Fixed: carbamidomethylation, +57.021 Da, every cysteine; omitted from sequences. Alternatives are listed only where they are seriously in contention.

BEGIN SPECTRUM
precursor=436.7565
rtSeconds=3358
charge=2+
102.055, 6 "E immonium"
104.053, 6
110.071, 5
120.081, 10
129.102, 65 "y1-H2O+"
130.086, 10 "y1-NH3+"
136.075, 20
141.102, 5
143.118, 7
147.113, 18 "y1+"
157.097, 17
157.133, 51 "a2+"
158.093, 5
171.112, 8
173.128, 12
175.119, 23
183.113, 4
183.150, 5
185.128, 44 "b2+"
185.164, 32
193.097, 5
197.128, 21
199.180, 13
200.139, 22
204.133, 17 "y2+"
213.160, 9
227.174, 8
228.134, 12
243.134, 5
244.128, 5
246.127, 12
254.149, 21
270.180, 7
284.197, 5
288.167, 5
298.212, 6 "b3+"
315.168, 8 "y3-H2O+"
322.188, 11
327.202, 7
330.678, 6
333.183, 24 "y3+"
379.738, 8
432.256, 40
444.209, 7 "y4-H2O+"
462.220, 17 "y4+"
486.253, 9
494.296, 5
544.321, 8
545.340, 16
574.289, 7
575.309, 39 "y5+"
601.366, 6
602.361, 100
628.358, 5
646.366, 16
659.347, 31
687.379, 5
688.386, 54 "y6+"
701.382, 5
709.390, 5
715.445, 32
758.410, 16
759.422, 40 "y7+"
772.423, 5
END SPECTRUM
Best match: LALLEEGK (99%)
Modified residues: none; Elemental formula: C39H69N9O13; Precursor mass error: -3.5 ppm; Intensity explained: 38%; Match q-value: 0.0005; Protein's organism: Bacteroides intestinalis; Order not shown by the fragments: none

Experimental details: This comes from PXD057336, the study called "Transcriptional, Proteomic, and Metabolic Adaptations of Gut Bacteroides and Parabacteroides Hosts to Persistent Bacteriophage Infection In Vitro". The protease used was trypsin. MS2 spectra: HCD, acquired on Orbitrap Exploris 480.